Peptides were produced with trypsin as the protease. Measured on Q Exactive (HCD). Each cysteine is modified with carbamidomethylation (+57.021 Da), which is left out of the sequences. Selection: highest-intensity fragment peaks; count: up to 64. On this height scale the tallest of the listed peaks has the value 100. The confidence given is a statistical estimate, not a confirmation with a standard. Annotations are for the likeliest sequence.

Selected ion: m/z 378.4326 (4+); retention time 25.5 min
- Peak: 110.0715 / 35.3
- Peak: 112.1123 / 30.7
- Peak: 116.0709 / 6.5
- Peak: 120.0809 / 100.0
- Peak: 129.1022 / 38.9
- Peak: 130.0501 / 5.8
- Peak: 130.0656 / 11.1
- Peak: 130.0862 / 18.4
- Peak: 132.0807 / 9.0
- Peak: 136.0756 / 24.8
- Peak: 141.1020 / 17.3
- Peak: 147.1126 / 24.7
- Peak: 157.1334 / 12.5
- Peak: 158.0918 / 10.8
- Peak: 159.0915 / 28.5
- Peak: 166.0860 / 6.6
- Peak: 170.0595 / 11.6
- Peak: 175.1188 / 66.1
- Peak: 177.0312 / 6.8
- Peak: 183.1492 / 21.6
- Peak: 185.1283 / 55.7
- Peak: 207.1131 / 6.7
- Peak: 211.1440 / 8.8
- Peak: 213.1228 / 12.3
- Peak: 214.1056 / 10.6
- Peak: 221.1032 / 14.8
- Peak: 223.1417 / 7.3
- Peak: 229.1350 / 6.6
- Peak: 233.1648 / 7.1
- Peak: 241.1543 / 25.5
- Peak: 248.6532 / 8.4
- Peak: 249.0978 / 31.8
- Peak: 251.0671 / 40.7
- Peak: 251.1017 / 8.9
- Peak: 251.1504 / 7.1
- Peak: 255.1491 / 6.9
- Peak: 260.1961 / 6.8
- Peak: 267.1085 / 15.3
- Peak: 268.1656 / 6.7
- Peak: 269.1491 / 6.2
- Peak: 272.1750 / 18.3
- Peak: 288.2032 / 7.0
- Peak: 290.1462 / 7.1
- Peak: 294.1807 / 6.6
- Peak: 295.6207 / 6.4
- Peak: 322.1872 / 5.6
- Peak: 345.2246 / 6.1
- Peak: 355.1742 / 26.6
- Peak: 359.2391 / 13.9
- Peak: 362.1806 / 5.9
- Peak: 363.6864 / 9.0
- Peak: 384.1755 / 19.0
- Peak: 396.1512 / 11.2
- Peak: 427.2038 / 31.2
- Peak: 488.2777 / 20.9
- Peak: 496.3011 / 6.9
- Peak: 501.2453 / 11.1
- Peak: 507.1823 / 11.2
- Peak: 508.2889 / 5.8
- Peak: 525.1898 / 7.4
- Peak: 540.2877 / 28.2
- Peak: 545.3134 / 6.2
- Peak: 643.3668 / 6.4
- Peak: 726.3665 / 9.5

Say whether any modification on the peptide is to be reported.
No, nothing to report.

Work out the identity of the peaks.
y_1 +R: 175.1188
y_2 +D: 290.1462
y_3 +H: 427.2038
y_3²⁺: 214.1056
y_4 +L: 540.2877
y_5 +W: 726.3665
y_5²⁺: 363.6864
b_2 +EH: 267.1085
b_3 +E: 396.1512
b_4 +E: 525.1898
y_1-NH3: 158.0918
y_5-NH3²⁺: 355.1742
b_2-H2O: 249.0978
b_4-H2O: 507.1823
internal LH: 251.1504
Imm-H: 110.0715
Imm-F: 120.0809
Imm-W: 159.0915

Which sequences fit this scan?
1. EHEEFIWLHDR (0.99)

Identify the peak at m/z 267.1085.
The ion at m/z 267.1085 is b_2, corresponding to the first 2 residues (EH), charge 1+.

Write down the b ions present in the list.
b2, b3 and b4.